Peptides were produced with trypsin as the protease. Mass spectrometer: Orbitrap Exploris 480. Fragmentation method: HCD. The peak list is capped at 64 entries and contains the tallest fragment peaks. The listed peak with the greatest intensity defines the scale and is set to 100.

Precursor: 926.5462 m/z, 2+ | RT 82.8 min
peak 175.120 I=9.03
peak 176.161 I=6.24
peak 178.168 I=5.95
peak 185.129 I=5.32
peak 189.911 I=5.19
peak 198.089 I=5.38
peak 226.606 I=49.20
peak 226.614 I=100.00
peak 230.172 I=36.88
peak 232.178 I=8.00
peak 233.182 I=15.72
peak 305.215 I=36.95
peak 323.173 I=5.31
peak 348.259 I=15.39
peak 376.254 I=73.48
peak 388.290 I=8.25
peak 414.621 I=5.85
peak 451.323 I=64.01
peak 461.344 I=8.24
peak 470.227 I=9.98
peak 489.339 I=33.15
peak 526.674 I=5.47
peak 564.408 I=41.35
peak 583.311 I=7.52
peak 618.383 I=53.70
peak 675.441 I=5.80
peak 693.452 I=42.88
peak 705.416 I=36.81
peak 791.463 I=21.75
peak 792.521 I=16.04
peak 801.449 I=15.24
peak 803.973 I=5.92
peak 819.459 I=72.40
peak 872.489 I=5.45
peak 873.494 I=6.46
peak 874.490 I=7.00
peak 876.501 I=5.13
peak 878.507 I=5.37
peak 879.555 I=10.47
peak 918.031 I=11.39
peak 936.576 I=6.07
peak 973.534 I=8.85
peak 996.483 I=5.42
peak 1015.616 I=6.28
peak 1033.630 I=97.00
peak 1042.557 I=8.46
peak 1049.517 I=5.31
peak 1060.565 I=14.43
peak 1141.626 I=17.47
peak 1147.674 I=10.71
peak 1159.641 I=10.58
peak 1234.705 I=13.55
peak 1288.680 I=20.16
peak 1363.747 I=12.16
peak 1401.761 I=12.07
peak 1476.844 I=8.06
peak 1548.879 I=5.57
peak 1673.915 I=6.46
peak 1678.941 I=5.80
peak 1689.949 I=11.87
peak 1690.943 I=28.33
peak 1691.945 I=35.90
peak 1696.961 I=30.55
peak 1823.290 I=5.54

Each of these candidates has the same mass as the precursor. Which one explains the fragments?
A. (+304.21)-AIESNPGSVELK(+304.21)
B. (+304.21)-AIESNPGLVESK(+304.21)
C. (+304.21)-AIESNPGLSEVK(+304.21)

Select A ((+304.21)-AIESNPGSVELK(+304.21)). Matching b and y ions: 21 for A, 15 for B and 15 for C.

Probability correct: 0.99
Matched peaks: 305.215 tag ion; 348.259 a_1; 376.254 b_1; 451.323 y_1; 461.344 a_2; 470.227 int. PGSVE; 489.339 b_2; 564.408 y_2; 583.311 int. PGSVEL; 618.383 b_3; 675.441 y_3-H2O; 693.452 y_3; 705.416 b_4; 791.463 a_5; 792.521 y_4; 801.449 b_5-H2O; 819.459 b_5; 879.555 y_5; 918.031 precursor-NH3++; 936.576 y_6; 973.534 b_7; 1015.616 y_7-H2O; 1033.630 y_7; 1042.557 b_8-H2O; 1060.565 b_8; 1141.626 b_9-H2O; 1147.674 y_8; 1159.641 b_9; 1234.705 y_9; 1288.680 b_10; 1363.747 y_10; 1401.761 b_11; 1476.844 y_11